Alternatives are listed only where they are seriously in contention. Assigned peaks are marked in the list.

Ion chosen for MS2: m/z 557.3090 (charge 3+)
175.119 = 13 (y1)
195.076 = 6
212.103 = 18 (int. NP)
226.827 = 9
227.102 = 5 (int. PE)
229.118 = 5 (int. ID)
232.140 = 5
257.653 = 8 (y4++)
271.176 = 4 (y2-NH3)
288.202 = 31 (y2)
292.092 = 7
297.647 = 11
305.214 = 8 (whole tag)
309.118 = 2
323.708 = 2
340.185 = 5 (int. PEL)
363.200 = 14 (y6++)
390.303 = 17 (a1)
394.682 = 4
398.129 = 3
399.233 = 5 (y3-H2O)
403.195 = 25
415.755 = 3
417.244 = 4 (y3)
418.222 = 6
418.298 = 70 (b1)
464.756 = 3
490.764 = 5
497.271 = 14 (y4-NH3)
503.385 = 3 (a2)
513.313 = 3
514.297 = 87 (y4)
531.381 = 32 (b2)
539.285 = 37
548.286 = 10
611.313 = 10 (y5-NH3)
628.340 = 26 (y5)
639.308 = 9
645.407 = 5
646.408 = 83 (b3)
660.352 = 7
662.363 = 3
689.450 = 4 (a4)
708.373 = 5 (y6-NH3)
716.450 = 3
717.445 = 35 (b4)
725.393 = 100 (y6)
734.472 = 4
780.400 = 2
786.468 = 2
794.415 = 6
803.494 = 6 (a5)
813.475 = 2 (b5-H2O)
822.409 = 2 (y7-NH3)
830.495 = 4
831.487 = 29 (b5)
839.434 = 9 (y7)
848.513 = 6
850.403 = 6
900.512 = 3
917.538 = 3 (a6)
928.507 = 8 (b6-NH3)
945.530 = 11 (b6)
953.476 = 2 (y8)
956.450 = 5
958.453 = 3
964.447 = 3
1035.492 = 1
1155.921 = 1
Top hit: [+304.2071]-IIDANNPNPELR
Probability correct: 99%
Lower-ranked matches: n/a
Modified residues: a TMTpro tag on the N-terminus | Theoretical neutral mass: 1668.9120 Da | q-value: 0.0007 | From protein: Protease HtpX homolog (htpX, Q6MNG9) | Measured neutral mass: 1668.905 Da | Order taken from the database: none

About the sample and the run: The sample comes from Bdellovibrio bacteriovorus HD100. Sample details: strain: HD100 and K-12 MG1655; material: cell pellet; genotype: wild type; medium: Ca/HEPES buffer. Digested with trypsin. The mass spectrometer used for acquisition was Orbitrap Fusion Lumos.